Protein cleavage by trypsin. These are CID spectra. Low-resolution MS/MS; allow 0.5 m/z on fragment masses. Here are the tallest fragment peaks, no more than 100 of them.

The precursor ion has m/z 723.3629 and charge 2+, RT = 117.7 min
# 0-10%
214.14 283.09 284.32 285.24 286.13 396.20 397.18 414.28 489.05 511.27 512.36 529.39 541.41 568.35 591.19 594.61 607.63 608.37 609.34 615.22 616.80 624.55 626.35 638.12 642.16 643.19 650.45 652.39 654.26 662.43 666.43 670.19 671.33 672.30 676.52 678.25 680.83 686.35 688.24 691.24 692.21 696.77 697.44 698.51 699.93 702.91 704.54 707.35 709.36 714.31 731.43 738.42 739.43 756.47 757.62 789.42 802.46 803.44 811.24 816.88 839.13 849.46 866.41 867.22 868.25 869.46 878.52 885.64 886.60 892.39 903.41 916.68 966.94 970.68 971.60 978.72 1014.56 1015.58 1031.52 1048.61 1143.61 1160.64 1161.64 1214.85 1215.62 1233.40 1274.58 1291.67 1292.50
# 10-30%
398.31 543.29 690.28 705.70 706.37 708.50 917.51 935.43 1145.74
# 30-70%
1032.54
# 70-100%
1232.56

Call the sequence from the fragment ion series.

The precursor appears at m/z 723.3629 with charge 2+; its neutral mass is 1444.711 Da.

y series | from C-terminus | start H2O + H+ (19.018):
y 543.29: +524.27 = an unread stretch
y 690.28: +146.99 = F
y 803.44: +113.16 = L/I
y 917.51: +114.07 = N
y 1032.54: +115.03 = D
y 1145.74: +113.20 = L/I
y 1232.56: +86.82 = S
Last y ion to whole peptide (MH+): 213.16 = a gap that could be G + R, or N + V

b ions, from the N-terminus, starting at a proton (1.007):
b2 214.14: +213.13 = a gap that could be G + R, or N + V
b 529.39: +315.25 = a gap that could be E + W
b 756.47: +227.08 = a gap that could be A + R, or K/Q + V, or L/I + N
b 903.41: +146.94 = F
b 1160.64: +257.23 = a gap that could be A + W, or C(+57.02) + P, or E + K/Q, or R + T
b 1291.67: +131.03 = M
Subtracting water and the last b ion from MH+: 136.04 = an unread stretch

Partial sequence: {213.13}SLDNLF{257.23}M{136.04}. Each L may be isoleucine.

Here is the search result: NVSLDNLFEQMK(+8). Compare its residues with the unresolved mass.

NV weighs 213.111, for the gap of 213.13.
EQ weighs 257.101, for the gap of 257.23.
K(+8) weighs 136.109, for the gap of 136.04.
Its calculated mass is 1444.711 Da, and the precursor gives 1444.711.

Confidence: 99%
Identified fragments: 214.14 b(2), 283.09 b(3)-H2O, 511.27 b(5)-H2O, 529.39 b(5), 543.29 y(4), 616.80 y(10)(2+), 626.35 b(6)-NH3, 690.28 y(5), 691.24 y(5) 13C, 714.31 precursor-H2O(2+), 738.42 b(7)-H2O, 739.43 b(7)-NH3, 756.47 b(7), 757.62 b(7) 13C, 803.44 y(6), 903.41 b(8), 917.51 y(7), 1032.54 y(8), 1143.61 b(10)-NH3, 1145.74 y(9), 1160.64 b(10), 1215.62 y(10)-NH3, 1232.56 y(10), 1233.40 y(10) 13C, 1274.58 b(11)-NH3, 1291.67 b(11), 1292.50 b(11) 13C